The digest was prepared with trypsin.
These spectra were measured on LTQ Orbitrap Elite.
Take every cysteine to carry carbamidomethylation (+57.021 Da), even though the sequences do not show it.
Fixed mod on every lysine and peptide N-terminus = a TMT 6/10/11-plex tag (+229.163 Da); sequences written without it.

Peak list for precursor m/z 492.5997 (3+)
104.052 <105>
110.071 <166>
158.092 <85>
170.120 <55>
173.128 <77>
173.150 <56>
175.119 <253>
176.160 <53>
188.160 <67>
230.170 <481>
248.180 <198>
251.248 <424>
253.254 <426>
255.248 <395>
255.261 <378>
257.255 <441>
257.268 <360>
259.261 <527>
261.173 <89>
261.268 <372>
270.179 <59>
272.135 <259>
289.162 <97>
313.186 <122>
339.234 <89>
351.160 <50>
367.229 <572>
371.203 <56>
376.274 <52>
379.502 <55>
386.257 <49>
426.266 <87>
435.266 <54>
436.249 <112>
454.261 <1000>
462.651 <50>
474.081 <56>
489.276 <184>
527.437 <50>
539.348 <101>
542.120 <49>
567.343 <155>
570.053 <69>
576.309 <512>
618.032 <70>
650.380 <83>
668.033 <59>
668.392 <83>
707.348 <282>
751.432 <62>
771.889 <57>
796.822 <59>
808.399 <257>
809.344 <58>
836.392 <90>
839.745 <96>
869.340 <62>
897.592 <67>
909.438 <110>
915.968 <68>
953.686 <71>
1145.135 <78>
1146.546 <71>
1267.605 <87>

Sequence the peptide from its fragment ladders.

Neutral precursor mass: 1474.777 Da, from m/z 492.5997 at charge 3+.

Reading the y ions from the C-terminus, with water plus a proton (19.018) as the start:
y1 175.119: +156.101 = R
y2 289.162: +114.043 = N
y4 489.276: +200.114 = a gap that fits L/I + S, or T + V (order open)
y5 576.309: +87.033 = S
y6 707.348: +131.039 = M
y7 808.399: +101.051 = T
y8 909.438: +101.039 = T
Gap between the last y ion and the whole peptide (MH+): 566.35 = residues left unassigned

The b ladder begins at 1.007 (a proton) and is read from the N-terminus:
b1 367.229: +366.222 = H with the terminal +229.16
b2 454.261: +87.032 = S
b3 567.343: +113.082 = L/I
b4 668.392: +101.049 = T

Sequence with mass gaps: HSLTTMS(200.114 Da)NR. Mass does not tell L from I, so L stands for either.

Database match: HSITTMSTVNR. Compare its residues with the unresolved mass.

TV accounts for the 200.114 gap (calc. 200.116).
The whole peptide comes to 1474.777 Da, against 1474.777 measured.

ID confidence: very strong
Marked peaks:
104.052	immonium M
110.071	immonium H
158.092	y1-NH3
175.119	y1
230.170	intact tag
272.135	y2-NH3
289.162	y2
339.234	a1
367.229	b1
371.203	y3-NH3
426.266	a2
436.249	b2-H2O
454.261	b2
489.276	y4
539.348	a3
567.343	b3
576.309	y5
650.380	b4-H2O
668.392	b4
707.348	y6
751.432	b5-H2O
808.399	y7
909.438	y8